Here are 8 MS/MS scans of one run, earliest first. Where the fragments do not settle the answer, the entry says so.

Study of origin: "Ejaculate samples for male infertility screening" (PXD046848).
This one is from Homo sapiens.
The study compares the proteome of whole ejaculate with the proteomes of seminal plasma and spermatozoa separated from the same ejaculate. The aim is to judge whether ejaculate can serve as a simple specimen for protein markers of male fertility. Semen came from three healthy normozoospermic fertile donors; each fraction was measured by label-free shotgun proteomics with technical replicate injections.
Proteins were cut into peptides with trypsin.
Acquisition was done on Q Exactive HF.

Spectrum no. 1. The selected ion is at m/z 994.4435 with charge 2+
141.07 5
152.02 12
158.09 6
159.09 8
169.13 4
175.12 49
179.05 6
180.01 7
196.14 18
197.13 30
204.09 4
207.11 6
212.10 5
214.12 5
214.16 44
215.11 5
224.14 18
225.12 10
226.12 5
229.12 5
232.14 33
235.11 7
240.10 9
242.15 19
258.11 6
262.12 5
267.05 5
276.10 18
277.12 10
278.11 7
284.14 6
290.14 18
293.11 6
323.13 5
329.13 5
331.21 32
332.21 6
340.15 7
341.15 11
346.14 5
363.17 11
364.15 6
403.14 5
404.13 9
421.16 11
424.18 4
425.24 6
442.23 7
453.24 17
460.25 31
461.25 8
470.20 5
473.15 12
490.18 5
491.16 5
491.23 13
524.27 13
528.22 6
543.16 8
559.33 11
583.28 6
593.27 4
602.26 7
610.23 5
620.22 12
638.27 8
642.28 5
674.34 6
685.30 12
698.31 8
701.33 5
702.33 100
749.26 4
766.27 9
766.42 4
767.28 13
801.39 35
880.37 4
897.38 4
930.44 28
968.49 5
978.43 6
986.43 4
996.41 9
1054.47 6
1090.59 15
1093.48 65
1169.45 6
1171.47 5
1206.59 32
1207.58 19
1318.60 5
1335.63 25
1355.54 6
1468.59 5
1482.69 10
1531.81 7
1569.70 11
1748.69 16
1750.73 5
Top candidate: EQTFGGVNYFFDVEVGR plus an aluminium ion in place of three protons (+23.958 Da), site not determined (confidence 40%); something unlisted (confidence 60%)
Measured neutral mass: 1986.872 Da
Fragment assignments: 158.09 (y1-NH3); 175.12 (y1); 215.11 (y2-NH3); 232.14 (y2); 240.10 (b2-H2O); 258.11 (b2); 331.21 (y3); 341.15 (b3-H2O); 460.25 (y4); 559.33 (y5); 602.26 (b6-H2O); 698.31 (y6); 701.33 (b7-H2O); 978.43 (b9-H2O)

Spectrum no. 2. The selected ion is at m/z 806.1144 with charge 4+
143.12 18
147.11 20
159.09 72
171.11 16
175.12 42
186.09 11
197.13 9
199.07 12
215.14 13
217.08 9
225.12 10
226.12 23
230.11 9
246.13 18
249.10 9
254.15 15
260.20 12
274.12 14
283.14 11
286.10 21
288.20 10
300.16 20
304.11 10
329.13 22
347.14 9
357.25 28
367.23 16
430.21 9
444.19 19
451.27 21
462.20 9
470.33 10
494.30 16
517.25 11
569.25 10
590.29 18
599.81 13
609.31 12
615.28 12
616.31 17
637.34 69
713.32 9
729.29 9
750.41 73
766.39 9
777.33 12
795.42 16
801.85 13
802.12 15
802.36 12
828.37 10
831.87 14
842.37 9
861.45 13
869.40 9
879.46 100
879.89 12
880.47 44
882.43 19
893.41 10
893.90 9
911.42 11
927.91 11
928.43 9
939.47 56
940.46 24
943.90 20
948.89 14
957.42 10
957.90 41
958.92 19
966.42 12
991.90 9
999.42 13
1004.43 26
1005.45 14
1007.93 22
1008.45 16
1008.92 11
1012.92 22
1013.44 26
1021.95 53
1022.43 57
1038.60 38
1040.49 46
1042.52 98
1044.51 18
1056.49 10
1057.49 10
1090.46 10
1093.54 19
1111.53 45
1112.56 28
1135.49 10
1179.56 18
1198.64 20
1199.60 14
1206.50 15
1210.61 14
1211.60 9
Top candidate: ESSWPQGFGQLTQLGM[Oxidation]EQHYELGEYIR and a sodium ion in place of a proton (+21.982 Da), position not fixed by the fragments (confidence 40%); something unlisted (confidence 60%)
Measured neutral mass: 3220.428 Da
Fragment assignments: 159.09 (imm W); 175.12 (y1); 199.07 (b2-H2O); 217.08 (b2); 283.14 (internal-PQG); 286.10 (b3-H2O); 288.20 (y2); 300.16 (internal-ELG); 304.11 (b3); 451.27 (y3); 590.29 (y9²⁺); 637.34 (y5); 750.41 (y6); 801.85 (prec-NH3⁴⁺); 831.87 (y13²⁺); 861.45 (y7-H2O); 879.46 (y7); 879.89 (y14-NH3²⁺); 911.42 (y23³⁺); 1042.52 (y8); 1090.46 (b19²⁺); 1179.56 (y9)

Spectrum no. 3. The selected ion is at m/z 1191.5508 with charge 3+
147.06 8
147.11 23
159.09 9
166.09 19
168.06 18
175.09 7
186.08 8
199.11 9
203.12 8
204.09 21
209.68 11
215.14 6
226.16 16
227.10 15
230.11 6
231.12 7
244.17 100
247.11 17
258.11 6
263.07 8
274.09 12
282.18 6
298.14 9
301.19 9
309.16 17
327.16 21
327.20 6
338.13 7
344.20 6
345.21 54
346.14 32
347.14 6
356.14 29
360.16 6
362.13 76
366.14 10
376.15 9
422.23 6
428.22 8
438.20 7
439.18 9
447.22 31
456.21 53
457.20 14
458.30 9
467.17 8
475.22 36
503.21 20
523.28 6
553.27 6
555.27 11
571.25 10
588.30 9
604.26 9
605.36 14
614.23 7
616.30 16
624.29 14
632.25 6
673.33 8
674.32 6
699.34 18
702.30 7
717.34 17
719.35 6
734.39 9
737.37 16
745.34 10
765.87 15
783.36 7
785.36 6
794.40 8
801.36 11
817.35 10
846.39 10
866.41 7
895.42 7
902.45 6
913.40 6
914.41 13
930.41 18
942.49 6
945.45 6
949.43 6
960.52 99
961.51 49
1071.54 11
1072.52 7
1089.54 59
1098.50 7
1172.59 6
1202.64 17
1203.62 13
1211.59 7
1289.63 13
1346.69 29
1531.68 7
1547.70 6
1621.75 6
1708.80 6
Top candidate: VM[Oxidation]DLPTQEPALGTTC[Carbamidomethyl]YASGW[Dioxidation]GSIEPEEFLTPK (confidence 85%); something unlisted (confidence 15%)
Explained intensity: 62%
Cleavages seen: 18 of 31
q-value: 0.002
Protein match: Prostate-specific antigen (KLK3, P07288)
Protein's organism: Homo sapiens
Measured neutral mass: 3571.631 Da
Fragment assignments: 147.11 (y1); 159.09 (imm W); 199.11 (internal-PT); 215.14 (internal-LT); 226.16 (y2-H2O); 227.10 (internal-EP); 230.11 (internal-TQ); 244.17 (y2); 247.11 (b2); 258.11 (internal-QE); 282.18 (internal-PAL); 298.14 (b3-CH4SO); 309.16 (internal-PTQ-H2O); 327.16 (internal-PTQ); 327.20 (y3-H2O); 345.21 (y3); 356.14 (internal-EPE); 362.13 (b3); 376.15 (internal-M[Oxidation]DL); 447.22 (a4); 456.21 (internal-PTQE); 457.20 (b4-H2O); 458.30 (y4); 475.22 (b4); 503.21 (internal-PEEF); 605.36 (y5); 616.30 (internal-PEEFL); 673.33 (b6); 783.36 (b7-H2O); 846.39 (y15-NH3²⁺); 913.40 (b8-NH3); 930.41 (b8); 942.49 (y8-H2O); 960.52 (y8); 1071.54 (y9-H2O); 1072.52 (y9-NH3); 1089.54 (y9); 1098.50 (b10); 1202.64 (y10); 1211.59 (b11); 1346.69 (y12); 1547.70 (y13-NH3); 1621.75 (y14); 1708.80 (y15)

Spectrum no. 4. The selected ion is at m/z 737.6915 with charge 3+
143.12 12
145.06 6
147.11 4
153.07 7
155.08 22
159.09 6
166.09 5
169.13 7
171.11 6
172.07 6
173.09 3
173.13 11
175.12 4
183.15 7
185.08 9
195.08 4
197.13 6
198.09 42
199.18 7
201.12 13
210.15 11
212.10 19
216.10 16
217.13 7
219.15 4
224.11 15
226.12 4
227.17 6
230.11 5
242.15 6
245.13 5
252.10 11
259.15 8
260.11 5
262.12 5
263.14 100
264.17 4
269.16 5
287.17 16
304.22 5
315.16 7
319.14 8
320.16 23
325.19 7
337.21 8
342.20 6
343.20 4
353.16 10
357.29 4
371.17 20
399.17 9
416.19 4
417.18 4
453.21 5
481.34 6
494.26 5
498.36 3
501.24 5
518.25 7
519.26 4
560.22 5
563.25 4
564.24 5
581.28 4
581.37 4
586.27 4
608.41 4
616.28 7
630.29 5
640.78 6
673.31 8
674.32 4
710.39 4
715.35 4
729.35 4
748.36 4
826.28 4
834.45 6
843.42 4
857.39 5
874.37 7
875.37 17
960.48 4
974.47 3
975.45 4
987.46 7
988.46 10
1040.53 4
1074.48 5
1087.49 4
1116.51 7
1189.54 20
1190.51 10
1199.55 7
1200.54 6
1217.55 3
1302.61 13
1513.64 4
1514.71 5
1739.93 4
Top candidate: GSAVC[Carbamidomethyl]VYHLSDIQTVFNGPF (confidence 99%)
Explained intensity: 37%
Cleavages seen: 12 of 19
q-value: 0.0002
Protein match: Semaphorin-3C (SEMA3C, Q99985)
Protein's organism: Homo sapiens
Measured neutral mass: 2210.053 Da
Fragment assignments: 145.06 (b2); 166.09 (y1); 198.09 (b3-H2O); 216.10 (b3); 263.14 (y2); 287.17 (a4); 315.16 (b4); 320.16 (y3); 325.19 (internal-IQT-H2O); 343.20 (internal-IQT); 416.19 (y4-H2O); 417.18 (y4-NH3); 501.24 (internal-YHLS); 564.24 (y5-NH3); 581.28 (y5); 586.27 (b11-H2O²⁺); 729.35 (y13-NH3²⁺); 874.37 (b8); 987.46 (b9); 1074.48 (b10); 1189.54 (b11); 1302.61 (b12); 1514.71 (b14-NH3)

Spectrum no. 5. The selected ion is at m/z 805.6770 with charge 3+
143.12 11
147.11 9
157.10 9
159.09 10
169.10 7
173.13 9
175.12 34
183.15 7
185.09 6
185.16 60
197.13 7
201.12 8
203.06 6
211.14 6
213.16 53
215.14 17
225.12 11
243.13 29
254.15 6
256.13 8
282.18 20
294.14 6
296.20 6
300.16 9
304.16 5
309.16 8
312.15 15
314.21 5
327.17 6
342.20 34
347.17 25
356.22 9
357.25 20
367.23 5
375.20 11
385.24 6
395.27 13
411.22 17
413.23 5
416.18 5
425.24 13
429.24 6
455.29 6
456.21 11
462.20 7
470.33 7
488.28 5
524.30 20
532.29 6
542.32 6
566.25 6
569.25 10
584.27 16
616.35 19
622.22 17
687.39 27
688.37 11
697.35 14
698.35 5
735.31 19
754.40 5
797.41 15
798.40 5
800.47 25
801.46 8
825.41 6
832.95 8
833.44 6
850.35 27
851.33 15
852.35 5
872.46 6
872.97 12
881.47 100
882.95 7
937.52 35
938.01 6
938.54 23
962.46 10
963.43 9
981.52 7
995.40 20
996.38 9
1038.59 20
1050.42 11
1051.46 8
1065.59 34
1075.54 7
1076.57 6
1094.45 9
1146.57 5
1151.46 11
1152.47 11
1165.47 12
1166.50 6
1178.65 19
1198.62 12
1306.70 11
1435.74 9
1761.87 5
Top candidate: IVPSPDWFVGVDSLDLC[Carbamidomethyl]DGDR and an iron(III) ion in place of three protons (+52.911 Da), position not fixed by the fragments (confidence 90%)
Protein match: Spondin-2 (SPON2, Q9BUD6)
Protein's organism: Homo sapiens
Measured neutral mass: 2414.009 Da
Fragment assignments: 159.09 (imm W); 175.12 (y1); 185.16 (a2); 213.16 (b2); 342.20 (internal-LDL); 347.17 (y3); 429.24 (internal-SLDL); 462.20 (y4); 622.22 (y5); 735.31 (y6); 850.35 (y7); 963.43 (y8); 995.40 (b8); 1094.45 (b9); 1151.46 (b10); 1152.47 (b10 M+1); 1165.47 (y10)

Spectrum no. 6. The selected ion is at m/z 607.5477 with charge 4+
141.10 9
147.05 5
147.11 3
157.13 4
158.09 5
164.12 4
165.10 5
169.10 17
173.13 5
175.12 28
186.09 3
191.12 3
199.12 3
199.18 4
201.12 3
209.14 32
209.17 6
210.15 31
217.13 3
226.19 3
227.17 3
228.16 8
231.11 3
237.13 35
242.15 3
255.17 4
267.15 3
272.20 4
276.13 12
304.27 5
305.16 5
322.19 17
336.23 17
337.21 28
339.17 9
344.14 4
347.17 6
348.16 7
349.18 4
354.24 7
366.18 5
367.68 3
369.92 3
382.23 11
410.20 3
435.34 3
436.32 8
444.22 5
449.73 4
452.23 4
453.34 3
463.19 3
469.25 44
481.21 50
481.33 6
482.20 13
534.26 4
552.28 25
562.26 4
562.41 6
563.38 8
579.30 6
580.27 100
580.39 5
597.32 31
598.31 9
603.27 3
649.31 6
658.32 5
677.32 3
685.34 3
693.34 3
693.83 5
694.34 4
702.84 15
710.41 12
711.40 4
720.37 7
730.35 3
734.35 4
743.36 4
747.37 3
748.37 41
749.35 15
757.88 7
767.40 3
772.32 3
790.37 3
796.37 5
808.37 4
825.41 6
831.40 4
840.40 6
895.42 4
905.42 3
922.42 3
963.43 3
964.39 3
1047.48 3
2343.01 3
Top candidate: no confident match
Measured neutral mass: 2426.162 Da

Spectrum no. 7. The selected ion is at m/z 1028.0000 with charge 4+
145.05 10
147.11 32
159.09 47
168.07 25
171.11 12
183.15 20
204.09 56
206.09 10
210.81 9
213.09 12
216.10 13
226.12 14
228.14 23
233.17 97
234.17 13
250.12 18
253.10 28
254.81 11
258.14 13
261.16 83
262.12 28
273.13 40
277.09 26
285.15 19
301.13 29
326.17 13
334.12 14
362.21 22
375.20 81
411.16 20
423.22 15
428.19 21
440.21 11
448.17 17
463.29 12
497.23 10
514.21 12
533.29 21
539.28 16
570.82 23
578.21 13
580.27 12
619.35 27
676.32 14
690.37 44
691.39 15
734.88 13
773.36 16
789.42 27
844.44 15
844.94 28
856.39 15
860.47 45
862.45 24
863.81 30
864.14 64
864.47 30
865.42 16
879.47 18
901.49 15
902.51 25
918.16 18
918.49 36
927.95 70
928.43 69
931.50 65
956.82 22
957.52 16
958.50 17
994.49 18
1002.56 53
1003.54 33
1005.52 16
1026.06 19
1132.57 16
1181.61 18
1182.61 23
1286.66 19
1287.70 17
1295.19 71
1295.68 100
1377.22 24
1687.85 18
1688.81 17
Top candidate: FINWM[Oxidation]EEEFNYPLDN[Deamidated]VHLLGYSLGAHAAGIAGSLTNK (confidence 45%); FINW[Oxidation]MEEEFNYPLDN[Deamidated]VHLLGYSLGAHAAGIAGSLTNK (confidence 15%); FINWM[Oxidation]EEEFN[Deamidated]YPLDNVHLLGYSLGAHAAGIAGSLTNK (confidence 10%); FINWM[Oxidation]EEEFNYPLDNVHLLGYSLGAHAAGIAGSLTNK isolated at M+1 (confidence 10%); something unlisted (confidence 20%)
Measured neutral mass: 4107.971 Da
Fragment assignments (best match): 147.11 (y1); 159.09 (imm W); 216.10 (internal-AGS); 233.17 (a2); 258.14 (internal-SLG); 261.16 (b2); 326.17 (internal-PLD); 362.21 (y3); 375.20 (b3); 423.22 (y14³⁺); 619.35 (y6); 690.37 (y7); 773.36 (b6-CH4SO); 844.44 (y18²⁺); 844.94 (y18²⁺ M+1); 860.47 (y9); 918.49 (y27³⁺); 931.50 (y10); 957.52 (y20²⁺); 1002.56 (y11); 1005.52 (y29³⁺); 1026.06 (y21²⁺); 1181.61 (y24-H2O²⁺); 1286.66 (y26-H2O²⁺); 1295.68 (y26²⁺); 1377.22 (y27²⁺); 1687.85 (y18)

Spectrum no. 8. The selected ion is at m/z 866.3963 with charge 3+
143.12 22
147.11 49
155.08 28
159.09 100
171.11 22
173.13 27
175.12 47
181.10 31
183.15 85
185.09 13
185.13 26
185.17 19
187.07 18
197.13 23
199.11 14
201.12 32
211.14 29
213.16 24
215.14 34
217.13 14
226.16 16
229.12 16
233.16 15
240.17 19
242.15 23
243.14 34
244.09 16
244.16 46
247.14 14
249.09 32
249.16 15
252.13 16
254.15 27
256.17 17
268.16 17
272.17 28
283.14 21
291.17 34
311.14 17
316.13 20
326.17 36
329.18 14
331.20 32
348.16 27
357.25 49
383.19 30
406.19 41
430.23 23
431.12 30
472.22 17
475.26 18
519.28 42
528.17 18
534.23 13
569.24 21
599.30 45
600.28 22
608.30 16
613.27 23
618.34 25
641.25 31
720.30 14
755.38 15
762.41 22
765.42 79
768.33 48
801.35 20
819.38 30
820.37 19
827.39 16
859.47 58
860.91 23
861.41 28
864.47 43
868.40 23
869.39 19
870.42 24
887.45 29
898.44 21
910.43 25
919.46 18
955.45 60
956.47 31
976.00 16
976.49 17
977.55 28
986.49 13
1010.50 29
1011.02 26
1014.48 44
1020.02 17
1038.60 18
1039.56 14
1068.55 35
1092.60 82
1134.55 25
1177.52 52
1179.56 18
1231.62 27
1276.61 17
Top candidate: M[Oxidation]TVWGEVWENAVYFVC[Carbamidomethyl]NYSPK isolated at M+2 (confidence 95%)
Explained intensity: 20%
Cleavages seen: 13 of 20
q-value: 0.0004
Protein match: Cysteine-rich secretory protein LCCL domain-containing 2 (CRISPLD2, Q9H0B8)
Protein's organism: Homo sapiens
Measured neutral mass: 2596.167 Da (M+2 peak)
Fragment assignments: 147.11 (y1); 159.09 (imm W); 185.09 (b2-CH4SO); 226.16 (y2-H2O); 244.16 (y2); 249.09 (b2); 331.20 (y3); 348.16 (b3); 534.23 (b4); 608.30 (y5); 720.30 (b6); 768.33 (y6); 801.35 (b7-H2O); 819.38 (b7); 1014.48 (y8); 1177.52 (y9); 1276.61 (y10)